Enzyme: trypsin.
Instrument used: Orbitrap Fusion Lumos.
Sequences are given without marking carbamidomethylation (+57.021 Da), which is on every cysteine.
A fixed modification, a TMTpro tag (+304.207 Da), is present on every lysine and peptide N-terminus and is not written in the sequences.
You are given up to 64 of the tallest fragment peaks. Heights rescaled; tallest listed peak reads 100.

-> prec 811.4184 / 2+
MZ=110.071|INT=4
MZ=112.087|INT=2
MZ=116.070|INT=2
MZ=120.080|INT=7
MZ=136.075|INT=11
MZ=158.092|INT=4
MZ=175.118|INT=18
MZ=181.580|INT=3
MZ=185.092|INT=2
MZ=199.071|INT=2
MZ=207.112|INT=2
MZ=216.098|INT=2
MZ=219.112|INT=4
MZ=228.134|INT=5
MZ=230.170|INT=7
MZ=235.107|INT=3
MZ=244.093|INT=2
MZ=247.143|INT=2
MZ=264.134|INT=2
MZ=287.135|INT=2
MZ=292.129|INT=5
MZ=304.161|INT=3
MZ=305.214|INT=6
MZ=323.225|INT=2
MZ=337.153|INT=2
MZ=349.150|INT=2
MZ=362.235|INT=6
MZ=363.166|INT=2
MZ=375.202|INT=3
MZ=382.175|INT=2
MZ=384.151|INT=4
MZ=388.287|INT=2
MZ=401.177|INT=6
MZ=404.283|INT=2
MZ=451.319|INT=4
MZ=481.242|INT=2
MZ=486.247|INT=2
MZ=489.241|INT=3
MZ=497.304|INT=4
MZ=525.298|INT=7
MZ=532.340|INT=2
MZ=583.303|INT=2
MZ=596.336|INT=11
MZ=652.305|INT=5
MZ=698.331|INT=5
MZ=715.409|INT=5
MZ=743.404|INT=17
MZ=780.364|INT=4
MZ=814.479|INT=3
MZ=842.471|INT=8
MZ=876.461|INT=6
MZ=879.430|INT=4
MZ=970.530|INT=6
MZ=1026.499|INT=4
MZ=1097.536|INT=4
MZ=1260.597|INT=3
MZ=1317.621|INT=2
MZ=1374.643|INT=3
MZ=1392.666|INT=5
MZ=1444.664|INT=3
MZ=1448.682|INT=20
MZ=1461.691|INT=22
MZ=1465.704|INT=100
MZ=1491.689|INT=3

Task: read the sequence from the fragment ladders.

The precursor ion at m/z 811.4184 carries charge 2+, so its neutral mass is 1620.822 Da.

Reading from the C-terminal end, the y series starts at water plus a proton (19.018):
y1 175.118: +156.100 = R
y2 304.161: +129.043 = E
y4 489.241: +185.080 = maybe A + N, or G + Q; order not shown
y5 652.305: +163.064 = Y
y6 780.364: +128.059 = Q
y7 879.430: +99.066 = V
y8 1026.499: +147.069 = F
y9 1097.536: +71.037 = A
y10 1260.597: +163.061 = Y
Final y -> MH+: 361.23 = G with the terminal +304.21

Take a proton (1.007) as the start and read the b series from the N-terminus:
b1 362.235: +361.228 = G with the terminal +304.21
b2 525.298: +163.063 = Y
b3 596.336: +71.038 = A
b4 743.404: +147.068 = F
b5 842.471: +99.067 = V
b6 970.530: +128.059 = Q

These singly charged ions give only part of the sequence: GYAFVQY<185.080>ER.

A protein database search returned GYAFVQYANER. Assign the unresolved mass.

Gap 185.080 -> AN (185.080)
Calculated mass 1620.822 Da; observed 1620.822 Da.

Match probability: 99%
Explained peaks:
175.118: y1
304.161: y2
489.241: y4
652.305: y5
780.364: y6
879.430: y7
1026.499: y8
1097.536: y9
1260.597: y10
362.235: b1
525.298: b2
596.336: b3
743.404: b4
842.471: b5
970.530: b6
158.092: y1-NH3
287.135: y2-NH3
401.177: y3-NH3
382.175: y6-NH3++
497.304: a2
715.409: a4
814.479: a5
349.150: int. YAN
363.166: int. QYA
375.202: int. FVQ
481.242: int. YAFV
112.087: immonium R-NH3
120.080: immonium F
136.075: immonium Y
305.214: whole tag